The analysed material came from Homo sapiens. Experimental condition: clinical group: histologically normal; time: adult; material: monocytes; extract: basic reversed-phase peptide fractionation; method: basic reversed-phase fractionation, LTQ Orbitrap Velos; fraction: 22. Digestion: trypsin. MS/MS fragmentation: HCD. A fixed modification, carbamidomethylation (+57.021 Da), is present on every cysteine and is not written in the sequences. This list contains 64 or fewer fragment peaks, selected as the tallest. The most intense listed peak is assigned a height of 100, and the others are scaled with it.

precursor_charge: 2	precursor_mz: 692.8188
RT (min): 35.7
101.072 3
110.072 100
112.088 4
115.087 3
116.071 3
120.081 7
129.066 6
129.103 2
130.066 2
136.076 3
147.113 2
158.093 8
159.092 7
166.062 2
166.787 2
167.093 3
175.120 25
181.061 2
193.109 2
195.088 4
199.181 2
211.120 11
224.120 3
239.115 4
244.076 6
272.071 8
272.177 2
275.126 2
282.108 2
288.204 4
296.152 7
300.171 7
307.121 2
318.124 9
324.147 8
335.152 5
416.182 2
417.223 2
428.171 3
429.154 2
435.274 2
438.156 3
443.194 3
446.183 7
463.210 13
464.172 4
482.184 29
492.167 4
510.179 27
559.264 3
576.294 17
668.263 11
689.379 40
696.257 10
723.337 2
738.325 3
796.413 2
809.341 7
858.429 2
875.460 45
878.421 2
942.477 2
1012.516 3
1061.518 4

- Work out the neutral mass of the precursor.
  The neutral mass is 1383.623 Da, from (m/z − 1.00728) × 2.

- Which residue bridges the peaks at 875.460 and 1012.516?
  Observed difference: 137.056. Matching residue: histidine (H). Residue mass: 137.059.

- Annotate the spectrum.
  110.072 -> imm(H), 875.460 -> y6+, 689.379 -> y5+, 482.184 -> a4+, 510.179 -> b4+, 175.120 -> y1+, 576.294 -> y4+, 463.210 -> y3+, 668.263 -> a5+, 211.120 -> TH-CO internal, 696.257 -> b5+, 318.124 -> y2-NH3+, 158.093 -> y1-NH3+, 272.071 -> b2+, 324.147 -> HW internal, 159.092 -> imm(W), 809.341 -> b6+, 446.183 -> y3-NH3+, 300.171 -> WL internal, 296.152 -> HW-CO internal, 244.076 -> a2+, 335.152 -> y2+, 492.167 -> b4-H2O+, 239.115 -> TH internal, 112.088 -> imm(R-NH3), 101.072 -> imm(Q), 559.264 -> y4-NH3+, 1012.516 -> y7+, 858.429 -> y6-NH3+, 272.177 -> WL-CO internal

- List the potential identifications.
  [Gln->pyro-Glu]-QCTHWLIQCR (very high, 99%)

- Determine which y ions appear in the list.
  y1, y2, y3, y4, y5, y6 and y7.

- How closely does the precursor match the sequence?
  Expected m/z 692.8161; deviation +3.9 ppm.